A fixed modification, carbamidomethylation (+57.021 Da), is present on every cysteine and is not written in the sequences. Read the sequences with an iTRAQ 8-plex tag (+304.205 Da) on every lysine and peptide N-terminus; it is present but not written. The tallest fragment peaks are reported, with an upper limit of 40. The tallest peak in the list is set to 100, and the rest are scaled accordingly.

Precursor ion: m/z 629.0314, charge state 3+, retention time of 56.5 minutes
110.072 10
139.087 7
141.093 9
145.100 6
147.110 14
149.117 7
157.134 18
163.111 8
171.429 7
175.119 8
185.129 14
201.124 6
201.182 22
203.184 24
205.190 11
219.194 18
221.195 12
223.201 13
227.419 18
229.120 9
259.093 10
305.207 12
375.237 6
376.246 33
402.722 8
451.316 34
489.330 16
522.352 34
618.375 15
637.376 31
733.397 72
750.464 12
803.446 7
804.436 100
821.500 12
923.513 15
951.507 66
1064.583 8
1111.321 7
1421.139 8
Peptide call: ALEDAFLAIDAK [99%]
PTMs: only the fixed ones
Calculated monoisotopic mass: 1884.0818 Da
Mass error: -5.0 ppm
Bond coverage: 11 of 11
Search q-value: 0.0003
Protein's organism: Capra hircus
Precursor neutral mass: 1884.072 Da
Order not shown by the fragments: none
Peak assignments:
b5 804.436
b4 733.397
b6 951.507
y2 522.352
y1 451.316
b1 376.246
y3 637.376
int LA-CO 157.134
b2 489.330
a6 923.513
b3 618.375
int LA 185.129
y4 750.464
y5 821.500
b7 1064.583

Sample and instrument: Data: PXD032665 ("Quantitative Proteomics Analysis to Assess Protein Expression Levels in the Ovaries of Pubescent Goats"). Sample species: Capra hircus. Sample details: strain: Anhui white goat; material: ovary; itraq mix: prepubertal and pubertal ovaries. Cleavage enzyme: trypsin. Data acquired on Q Exactive HF.